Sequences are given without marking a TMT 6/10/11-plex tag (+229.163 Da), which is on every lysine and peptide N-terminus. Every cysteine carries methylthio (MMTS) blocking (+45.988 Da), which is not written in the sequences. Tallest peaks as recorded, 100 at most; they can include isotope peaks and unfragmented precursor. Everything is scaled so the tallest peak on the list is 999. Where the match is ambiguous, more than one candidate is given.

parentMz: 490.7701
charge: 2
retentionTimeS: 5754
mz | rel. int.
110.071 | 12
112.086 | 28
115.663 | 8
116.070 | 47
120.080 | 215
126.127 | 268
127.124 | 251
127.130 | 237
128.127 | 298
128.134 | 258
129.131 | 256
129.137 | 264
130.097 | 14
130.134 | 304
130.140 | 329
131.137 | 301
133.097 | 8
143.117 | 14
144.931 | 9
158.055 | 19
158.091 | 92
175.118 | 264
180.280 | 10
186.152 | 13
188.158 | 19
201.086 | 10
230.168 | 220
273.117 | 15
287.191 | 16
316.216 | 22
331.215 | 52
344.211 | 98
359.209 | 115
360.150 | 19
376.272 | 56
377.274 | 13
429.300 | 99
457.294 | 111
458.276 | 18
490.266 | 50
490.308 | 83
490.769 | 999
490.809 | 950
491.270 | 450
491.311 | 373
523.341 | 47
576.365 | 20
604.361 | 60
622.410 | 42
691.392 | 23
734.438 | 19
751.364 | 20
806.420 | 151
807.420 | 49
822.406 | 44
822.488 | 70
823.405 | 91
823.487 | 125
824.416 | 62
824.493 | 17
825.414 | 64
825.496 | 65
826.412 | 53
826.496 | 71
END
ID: GGLFSDR
ID confidence: 98%
Monoisotopic mass: 979.5290 Da | Share of listed intensity explained: 68% | Bonds covered: 6 of 6 | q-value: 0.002 | Neutral mass: 979.526 Da
Fragment matches:
- y1 +R, 175.12
- b1 +G, 287.19
- b2 +G, 344.21
- b3 +L, 457.29
- b4 +F, 604.36
- b5 +S, 691.39
- b6 +D, 806.42
- y1-NH3, 158.09
- y2-NH3, 273.12
- y3-NH3, 360.15
- a2, 316.22
- a3, 429.30
- a4, 576.37
- parent++, 490.77
- imm(R-NH3), 112.09
- imm(F), 120.08
- intact tag, 230.17
- reporter ion, 126.13
- reporter ion, 127.12
- reporter ion, 127.13
- reporter ion, 128.13
- reporter ion, 128.13
- reporter ion, 129.13
- reporter ion, 129.14
- reporter ion, 130.13
- reporter ion, 130.14
- reporter ion, 131.14
- parent++ 13C, 491.27
- b6 13C, 807.42

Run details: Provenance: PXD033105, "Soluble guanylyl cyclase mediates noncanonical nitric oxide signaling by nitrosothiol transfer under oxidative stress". Species listed for the study: Mus musculus and Rattus norvegicus. Cleavage enzyme: trypsin. Acquired on Q Exactive HF.